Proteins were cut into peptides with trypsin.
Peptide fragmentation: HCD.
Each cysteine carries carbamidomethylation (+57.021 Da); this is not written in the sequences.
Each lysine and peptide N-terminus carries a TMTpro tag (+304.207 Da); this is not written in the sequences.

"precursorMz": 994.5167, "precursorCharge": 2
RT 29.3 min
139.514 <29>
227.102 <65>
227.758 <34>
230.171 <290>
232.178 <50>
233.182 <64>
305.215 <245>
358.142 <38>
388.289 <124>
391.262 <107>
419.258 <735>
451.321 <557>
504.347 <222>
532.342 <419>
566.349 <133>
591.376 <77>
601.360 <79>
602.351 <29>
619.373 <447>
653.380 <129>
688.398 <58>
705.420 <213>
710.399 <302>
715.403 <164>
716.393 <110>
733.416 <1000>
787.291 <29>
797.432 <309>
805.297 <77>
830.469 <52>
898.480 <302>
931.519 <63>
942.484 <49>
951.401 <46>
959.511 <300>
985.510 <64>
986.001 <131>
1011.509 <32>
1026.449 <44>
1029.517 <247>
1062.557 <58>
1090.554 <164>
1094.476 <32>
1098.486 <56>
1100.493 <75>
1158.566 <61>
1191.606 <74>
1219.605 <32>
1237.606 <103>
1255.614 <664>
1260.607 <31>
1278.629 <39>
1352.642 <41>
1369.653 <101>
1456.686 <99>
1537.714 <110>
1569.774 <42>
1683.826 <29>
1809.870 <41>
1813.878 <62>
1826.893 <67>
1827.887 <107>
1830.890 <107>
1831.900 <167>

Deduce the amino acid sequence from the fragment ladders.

Taking the precursor at m/z 994.5167 with its charge of 2+, we get a neutral mass of 1987.019 Da.

Here is the y series, read from the C-terminus and starting from water plus a proton (19.018):
y1 451.321: +432.303 = K(+304.21)
y2 566.349: +115.028 = D
y3 653.380: +87.031 = S
y4 710.399: +57.019 = G
y5 797.432: +87.033 = S
y6 898.480: +101.048 = T
y7 1029.517: +131.037 = M
y8 1158.566: +129.049 = E
y9 1255.614: +97.048 = P
y10 1369.653: +114.039 = N
y11 1456.686: +87.033 = S
y12 1569.774: +113.088 = L/I
Last y ion to whole peptide (MH+): 418.25 = N with the terminal +304.21

b series, read from the N-terminus, starting from a proton (1.007):
b1 419.258: +418.251 = N with the terminal +304.21
b2 532.342: +113.084 = L/I
b3 619.373: +87.031 = S
b4 733.416: +114.043 = N
b5 830.469: +97.053 = P
b6 959.511: +129.042 = E
b7 1090.554: +131.043 = M
b8 1191.606: +101.052 = T
b9 1278.629: +87.023 = S
b(n) 1537.714: +259.085 = a gap that fits C(+57.02) + V, or M + Q (order open)
MH+ less water exceeds the last b ion by 432.30, corresponding to K(+304.21)

NLSNPEMTSGSDK, calculated mass 1987.018 Da, is the peptide that was matched. These steps cannot tell L from I.

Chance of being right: 0.99
Marked peaks:
mz,ion
227.102,internal-PE
305.215,tag ion
358.142,internal-PEM
391.262,a(1)
419.258,b(1)
451.321,y(1)
504.347,a(2)
532.342,b(2)
566.349,y(2)
591.376,a(3)
601.360,b(3)-H2O
602.351,b(3)-NH3
619.373,b(3)
653.380,y(3)
705.420,a(4)
710.399,y(4)
715.403,b(4)-H2O
716.393,b(4)-NH3
733.416,b(4)
797.432,y(5)
830.469,b(5)
898.480,y(6)
931.519,a(6)
942.484,b(6)-NH3
959.511,b(6)
985.510,precursor-H2O²⁺
986.001,precursor-NH3²⁺
1011.509,y(7)-H2O
1029.517,y(7)
1062.557,a(7)
1090.554,b(7)
1158.566,y(8)
1191.606,b(8)
1237.606,y(9)-H2O
1255.614,y(9)
1278.629,b(9)
1352.642,y(10)-NH3
1369.653,y(10)
1456.686,y(11)
1537.714,b(12)
1569.774,y(12)